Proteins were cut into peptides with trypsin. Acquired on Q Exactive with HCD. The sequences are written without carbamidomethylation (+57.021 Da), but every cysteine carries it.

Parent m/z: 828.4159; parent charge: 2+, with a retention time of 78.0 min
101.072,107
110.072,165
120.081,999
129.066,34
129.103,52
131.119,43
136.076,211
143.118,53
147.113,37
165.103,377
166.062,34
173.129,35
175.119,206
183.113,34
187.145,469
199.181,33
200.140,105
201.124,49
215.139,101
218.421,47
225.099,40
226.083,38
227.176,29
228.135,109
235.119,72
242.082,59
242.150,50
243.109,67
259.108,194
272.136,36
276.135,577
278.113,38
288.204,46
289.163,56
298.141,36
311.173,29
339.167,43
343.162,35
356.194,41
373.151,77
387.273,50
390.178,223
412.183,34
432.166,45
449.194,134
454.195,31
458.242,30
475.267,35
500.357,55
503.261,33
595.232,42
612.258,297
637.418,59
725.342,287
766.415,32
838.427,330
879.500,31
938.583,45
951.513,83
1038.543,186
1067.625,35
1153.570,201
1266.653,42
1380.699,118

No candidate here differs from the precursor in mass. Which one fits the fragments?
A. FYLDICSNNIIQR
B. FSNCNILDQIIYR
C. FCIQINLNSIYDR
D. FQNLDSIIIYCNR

It is D, FQNLDSIIIYCNR. In terms of matched b and y ions, the counts are 1 for A, 1 for B, 1 for C and 14 for D.

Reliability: 99%
Annotated peaks:
120.081,imm. F
276.135,b2
838.427,y6
612.258,y4
725.342,y5
390.178,b3
136.076,imm. Y
175.119,y1
1153.570,y9
259.108,b2-NH3
1038.543,y8
449.194,y3
1380.699,y11
228.135,int(NL)
101.072,imm. Q
200.140,int(NL-CO)
951.513,y7
373.151,b3-NH3
243.109,int(QN)
289.163,y2
201.124,int(SI)
432.166,y3-NH3
595.232,y4-NH3
1266.653,y10
356.194,int(QNL)
272.136,y2-NH3
173.129,int(SI-CO)
475.267,a4
343.162,int(NLD)
183.113,int(SI-H2O)
503.261,b4
199.181,int(II-CO)
227.176,int(II)